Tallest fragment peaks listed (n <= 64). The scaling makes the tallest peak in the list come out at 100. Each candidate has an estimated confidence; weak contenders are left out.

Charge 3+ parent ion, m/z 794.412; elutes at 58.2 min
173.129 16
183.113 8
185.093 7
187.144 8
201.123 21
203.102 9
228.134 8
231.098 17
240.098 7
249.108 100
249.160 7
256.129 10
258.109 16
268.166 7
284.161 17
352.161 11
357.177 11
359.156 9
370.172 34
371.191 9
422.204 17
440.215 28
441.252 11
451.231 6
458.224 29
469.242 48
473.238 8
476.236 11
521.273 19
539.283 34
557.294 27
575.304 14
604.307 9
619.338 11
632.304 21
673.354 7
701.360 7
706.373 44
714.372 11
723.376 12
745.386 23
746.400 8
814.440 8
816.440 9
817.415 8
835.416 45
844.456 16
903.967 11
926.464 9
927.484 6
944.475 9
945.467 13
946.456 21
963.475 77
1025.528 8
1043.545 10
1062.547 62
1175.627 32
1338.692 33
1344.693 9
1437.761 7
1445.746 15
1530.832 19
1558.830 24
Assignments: 173.129 [a2], 183.113 [b2-H2O], 185.093 [int. TT-H2O], 201.123 [b2], 203.102 [int. TT], 228.134 [int. QV], 231.098 [y2-H2O], 240.098 [int. QE-H2O], 249.108 [y2], 258.109 [int. QE], 284.161 [b3-H2O], 357.177 [int. VQE], 370.172 [int. PGSQ], 371.191 [b4-H2O], 458.224 [b5-H2O], 469.242 [int. PGSQV], 473.238 [y8-H2O++], 476.236 [b5], 557.294 [b6-H2O], 575.304 [b6], 619.338 [y5], 632.304 [int. PGSQVY], 706.373 [y6], 835.416 [y7], 903.967 [y16++], 926.464 [b10-H2O], 944.475 [b10], 945.467 [y8-H2O], 946.456 [y8-NH3], 963.475 [y8], 1025.528 [b11-H2O], 1043.545 [b11], 1062.547 [y9], 1175.627 [y10], 1338.692 [y11], 1437.761 [y12]
Likeliest peptide: VTTSSVPGSQVYLVQESRTITE (high)
Mods: none | Elemental formula: C102H169N27O38 | Calculated monoisotopic mass: 2380.2122 Da | Matched intensity: 70% | Bonds covered: 12 of 21 | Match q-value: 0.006 | Taxon: Hermetia illucens | Precursor neutral mass: 2380.214 Da | Order not shown by the fragments: V1-T2, T3-S5, P7-Q10, R18-I20, T21-E22

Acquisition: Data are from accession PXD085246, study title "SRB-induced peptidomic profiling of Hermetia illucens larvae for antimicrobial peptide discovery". Organism(s): Hermetia illucens. The sample: material: whole larvae; time: fifth-instar larvae, 24 h after challenge; treatment: untreated control; extract: 8 M urea lysate, ultrafiltration filtrate (peptides). The peptides were measured without protease digestion. Fragmentation: HCD; instrument: Q Exactive HF-X.